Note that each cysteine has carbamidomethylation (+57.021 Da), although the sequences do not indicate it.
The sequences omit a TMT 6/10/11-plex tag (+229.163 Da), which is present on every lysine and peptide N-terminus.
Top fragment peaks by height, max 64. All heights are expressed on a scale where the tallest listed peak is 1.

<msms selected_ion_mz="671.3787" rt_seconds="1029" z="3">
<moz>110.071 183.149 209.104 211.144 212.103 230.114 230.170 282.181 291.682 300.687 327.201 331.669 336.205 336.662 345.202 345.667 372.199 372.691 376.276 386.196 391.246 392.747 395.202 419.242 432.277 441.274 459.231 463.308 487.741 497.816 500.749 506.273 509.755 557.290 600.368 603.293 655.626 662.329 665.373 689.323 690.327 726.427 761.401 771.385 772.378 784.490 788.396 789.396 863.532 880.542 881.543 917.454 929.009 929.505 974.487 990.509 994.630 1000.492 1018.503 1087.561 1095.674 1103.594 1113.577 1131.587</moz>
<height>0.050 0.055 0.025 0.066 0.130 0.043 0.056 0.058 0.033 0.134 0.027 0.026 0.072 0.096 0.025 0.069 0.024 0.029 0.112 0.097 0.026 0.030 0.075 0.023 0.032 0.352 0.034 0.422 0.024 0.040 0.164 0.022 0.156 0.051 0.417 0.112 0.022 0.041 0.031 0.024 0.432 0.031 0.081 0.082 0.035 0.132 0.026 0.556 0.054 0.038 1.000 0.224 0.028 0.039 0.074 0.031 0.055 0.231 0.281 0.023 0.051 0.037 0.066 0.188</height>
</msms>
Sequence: DSGNSVQTLPLAHSK
Estimated probability: 99%
Mods: only the fixed ones | Theoretical neutral mass: 2011.1104 Da | Intensity explained: 83% | Cleavages seen: 12 of 14 | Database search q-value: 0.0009 | Source protein: Ion transport domain-containing protein (CHLRE_10g434600v5, A0A2K3DA34) | Position in protein: 849-863 | Order taken from the database: S2-N4
Peak assignments: 110.071 -> Imm-H; 183.149 -> int LP-CO; 209.104 -> int AH; 211.144 -> int LP; 212.103 -> int QT-H2O; 230.114 -> int QT; 230.170 -> cleaved tag; 282.181 -> int PLA; 291.682 -> y3-H2O^2+; 300.687 -> y3^2+; 327.201 -> y4-H2O^2+; 336.205 -> y4^2+; 345.202 -> b1; 376.276 -> y1; 392.747 -> y5^2+; 419.242 -> int PLAH; 441.274 -> y6^2+; 463.308 -> y2; 497.816 -> y7^2+; 506.273 -> int PLAHS; 600.368 -> y3; 603.293 -> b4; 662.329 -> a5; 665.373 -> p-H2O^3+; 690.327 -> b5; 761.401 -> a6; 771.385 -> b6-H2O; 784.490 -> y5; 789.396 -> b6; 863.532 -> y6-H2O; 881.543 -> y6; 917.454 -> b7; 990.509 -> a8; 994.630 -> y7; 1000.492 -> b8-H2O; 1018.503 -> b8; 1095.674 -> y8; 1103.594 -> a9; 1113.577 -> b9-H2O; 1131.587 -> b9

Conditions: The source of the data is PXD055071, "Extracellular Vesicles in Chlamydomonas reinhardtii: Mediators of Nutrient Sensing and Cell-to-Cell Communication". The sample was obtained from Chlamydomonas reinhardtii. Sample details: material: extracellular vesicles from culture medium. Proteins were cut into peptides with trypsin. Which instrument and fragmentation? Orbitrap Fusion and HCD.